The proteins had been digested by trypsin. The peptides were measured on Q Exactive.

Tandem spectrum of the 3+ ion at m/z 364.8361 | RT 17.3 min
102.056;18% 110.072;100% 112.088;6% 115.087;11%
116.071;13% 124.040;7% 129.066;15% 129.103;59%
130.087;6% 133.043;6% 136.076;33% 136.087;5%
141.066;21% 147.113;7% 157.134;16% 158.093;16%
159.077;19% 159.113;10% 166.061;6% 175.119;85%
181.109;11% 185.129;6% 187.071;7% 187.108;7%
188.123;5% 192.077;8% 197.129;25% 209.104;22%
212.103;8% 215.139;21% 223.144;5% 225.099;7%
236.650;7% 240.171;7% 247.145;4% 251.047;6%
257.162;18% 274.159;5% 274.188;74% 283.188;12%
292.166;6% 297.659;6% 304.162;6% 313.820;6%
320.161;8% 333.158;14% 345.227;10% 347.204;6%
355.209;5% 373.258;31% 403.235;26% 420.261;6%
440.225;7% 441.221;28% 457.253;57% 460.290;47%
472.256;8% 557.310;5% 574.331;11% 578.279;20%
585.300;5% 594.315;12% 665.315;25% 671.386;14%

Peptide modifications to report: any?
Yes, list oxidation on M6.

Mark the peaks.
[(110.072, "H immonium"), (112.088, "R-NH3 immonium"), (136.076, "Y immonium"), (158.093, "y1-NH3"), (175.119, "y1"), (181.109, "a2"), (209.104, "b2"), (257.162, "y2-NH3"), (274.188, "y2"), (345.227, "y3")]

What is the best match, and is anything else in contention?
AHNYDM[Oxidation]AVR [almost certain, 98%]
Probable co-eluting peptide: KKYPNSVVR (3+), giving y3 373.258, b3 420.261, y4 460.290, y5 574.331, y6 671.386